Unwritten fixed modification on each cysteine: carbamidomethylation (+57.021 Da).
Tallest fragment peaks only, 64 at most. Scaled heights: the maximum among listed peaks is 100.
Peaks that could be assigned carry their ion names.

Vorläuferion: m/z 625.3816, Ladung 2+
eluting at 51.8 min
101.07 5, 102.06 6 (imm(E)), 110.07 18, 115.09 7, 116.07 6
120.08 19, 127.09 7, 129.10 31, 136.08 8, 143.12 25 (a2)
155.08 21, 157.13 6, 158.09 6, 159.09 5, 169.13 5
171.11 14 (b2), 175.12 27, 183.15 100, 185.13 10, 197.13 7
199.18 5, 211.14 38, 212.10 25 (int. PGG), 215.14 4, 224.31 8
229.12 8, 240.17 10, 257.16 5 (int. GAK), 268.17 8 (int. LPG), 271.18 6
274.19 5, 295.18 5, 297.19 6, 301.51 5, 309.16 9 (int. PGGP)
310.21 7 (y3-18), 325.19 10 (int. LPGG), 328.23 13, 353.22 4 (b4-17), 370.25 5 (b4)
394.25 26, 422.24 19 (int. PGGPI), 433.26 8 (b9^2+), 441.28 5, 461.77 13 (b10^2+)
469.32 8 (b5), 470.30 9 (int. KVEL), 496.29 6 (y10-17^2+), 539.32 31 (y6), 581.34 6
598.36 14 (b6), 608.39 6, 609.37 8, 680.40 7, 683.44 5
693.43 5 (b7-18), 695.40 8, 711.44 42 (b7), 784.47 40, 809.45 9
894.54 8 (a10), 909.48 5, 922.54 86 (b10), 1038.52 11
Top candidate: LGAKVELPGGPIV (0.99)
Modified residues: none | Theoretical neutral mass: 1248.7442 Da | Mass error: +3.6 ppm | Explained intensity: 41% | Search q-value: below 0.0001 | Source protein: UDP-N-acetylglucosamine 1-carboxyvinyltransferase (murA, A0ABY6I958) | Position in protein: 434-446 | Taxon: Streptomyces peucetius | Observed mass: 1248.749 Da

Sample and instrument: Sample: Streptomyces peucetius subsp. caesius. Digestion of the proteins employed trypsin. Fragmentation was carried out by HCD, with Q Exactive HF as the instrument.